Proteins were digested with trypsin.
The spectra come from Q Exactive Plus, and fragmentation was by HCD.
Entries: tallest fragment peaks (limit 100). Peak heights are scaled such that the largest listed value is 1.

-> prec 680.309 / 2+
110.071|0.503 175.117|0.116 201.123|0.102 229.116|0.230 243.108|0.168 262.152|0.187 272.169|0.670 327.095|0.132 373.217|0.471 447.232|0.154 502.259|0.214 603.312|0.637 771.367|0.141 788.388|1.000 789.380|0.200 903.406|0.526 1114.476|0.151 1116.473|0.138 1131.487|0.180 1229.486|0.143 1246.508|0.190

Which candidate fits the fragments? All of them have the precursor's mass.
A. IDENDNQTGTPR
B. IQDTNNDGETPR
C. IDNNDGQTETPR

Answer: C (IDNNDGQTETPR). b and y ion matches: 6 for A, 5 for B and 10 for C.

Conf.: very strong
Annotation:
175.117,y1
272.169,y2
373.217,y3
502.259,y4
603.312,y5
788.388,y7
903.406,y8
1131.487,y10
1246.508,y11
229.116,b2
771.367,y7-NH3
1114.476,y10-NH3
1229.486,y11-NH3
201.123,a2